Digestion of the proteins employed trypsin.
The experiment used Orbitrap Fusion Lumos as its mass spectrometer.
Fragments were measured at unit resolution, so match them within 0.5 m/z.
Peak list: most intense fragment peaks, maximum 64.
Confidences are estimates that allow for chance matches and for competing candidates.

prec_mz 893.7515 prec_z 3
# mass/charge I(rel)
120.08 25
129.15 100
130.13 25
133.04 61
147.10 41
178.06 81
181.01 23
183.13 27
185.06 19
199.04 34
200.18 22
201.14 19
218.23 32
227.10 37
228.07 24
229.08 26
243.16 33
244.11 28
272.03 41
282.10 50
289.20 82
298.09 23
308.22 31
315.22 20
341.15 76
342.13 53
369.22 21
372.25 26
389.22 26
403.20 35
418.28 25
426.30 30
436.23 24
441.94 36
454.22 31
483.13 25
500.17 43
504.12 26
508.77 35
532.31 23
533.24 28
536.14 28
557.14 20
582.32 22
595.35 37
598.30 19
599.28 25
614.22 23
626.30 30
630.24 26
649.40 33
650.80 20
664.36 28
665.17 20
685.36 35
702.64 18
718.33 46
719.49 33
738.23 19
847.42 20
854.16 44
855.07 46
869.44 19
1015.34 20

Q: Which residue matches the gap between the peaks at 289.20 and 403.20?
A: For a gap of 114.00, the match is asparagine (N), with residue mass 114.04.

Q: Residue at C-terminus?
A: The residue is lysine (K).

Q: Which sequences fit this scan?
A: C[+57.0215]QNNLEEIKFC[+57.0215]LDPAEGENSIAK
Match probability: 99%

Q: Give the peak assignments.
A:
120.08	F immonium
129.15	y(1)-H2O
133.04	a(1)
147.10	y(1)
218.23	y(2)
289.20	b(2)
403.20	b(3)
418.28	y(4)
532.31	y(5)
598.30	y(16)+++
630.24	b(5)
702.64	y(13)++
718.33	y(7)
847.42	y(8)
1015.34	y(10)

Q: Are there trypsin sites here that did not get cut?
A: 1, C-terminal to K9.

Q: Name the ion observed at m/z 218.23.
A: That peak, m/z 218.23, is y(2): the last 2 residues (AK), charge 1+.